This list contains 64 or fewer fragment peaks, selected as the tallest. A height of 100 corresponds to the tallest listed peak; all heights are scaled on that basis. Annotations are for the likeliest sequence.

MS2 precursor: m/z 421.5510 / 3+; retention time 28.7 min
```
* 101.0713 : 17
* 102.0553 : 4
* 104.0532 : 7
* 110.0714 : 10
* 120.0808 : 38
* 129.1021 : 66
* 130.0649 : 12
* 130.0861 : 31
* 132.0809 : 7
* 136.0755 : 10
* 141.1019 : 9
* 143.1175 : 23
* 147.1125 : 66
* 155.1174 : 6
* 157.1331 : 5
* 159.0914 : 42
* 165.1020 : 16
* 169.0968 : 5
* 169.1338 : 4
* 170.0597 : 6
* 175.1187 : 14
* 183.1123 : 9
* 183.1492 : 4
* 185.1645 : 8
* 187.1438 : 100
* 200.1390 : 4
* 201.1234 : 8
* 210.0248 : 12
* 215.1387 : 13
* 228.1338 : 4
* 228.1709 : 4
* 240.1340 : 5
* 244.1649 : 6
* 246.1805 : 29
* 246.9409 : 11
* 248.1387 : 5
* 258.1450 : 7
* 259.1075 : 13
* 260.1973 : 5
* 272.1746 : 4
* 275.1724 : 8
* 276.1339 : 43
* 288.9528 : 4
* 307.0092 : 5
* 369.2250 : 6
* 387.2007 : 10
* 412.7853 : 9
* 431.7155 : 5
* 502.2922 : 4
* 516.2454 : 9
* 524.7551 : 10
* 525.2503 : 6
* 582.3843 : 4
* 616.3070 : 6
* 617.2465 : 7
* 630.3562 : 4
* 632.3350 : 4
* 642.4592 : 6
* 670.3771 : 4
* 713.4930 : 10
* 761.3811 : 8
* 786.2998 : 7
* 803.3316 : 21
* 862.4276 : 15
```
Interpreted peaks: y1 +K (147.11) | y2 +V (246.18) | y5 +DRD (632.34) | y6 +E (761.38) | y7 +T (862.43) | y7++ (431.72) | y8++ +W (524.76) | b2 +TL (215.14) | y1-H2O (129.10) | y1-NH3 (130.09) | y2-H2O (228.17) | y8-NH3++ (516.25) | a2 (187.14) | immonium E (102.06) | immonium W (159.09)
Proposed sequence: TLWTEDRDVK [99%]
Mods: none; Calculated monoisotopic mass: 1261.6303 Da; Mass error: +0.7 ppm; Share of listed intensity explained: 47%; Backbone bonds with an ion: 6 of 9; From protein: Dynein axonemal heavy chain 8 (DNAH8, Q96JB1); Protein positions: 1012-1021; Taxon: Homo sapiens; Measured neutral mass: 1261.631 Da

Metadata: organism=Homo sapiens. Experimental condition: material: ejaculated spermatozoa. Digestion was done with trypsin. Fragmentation method: HCD.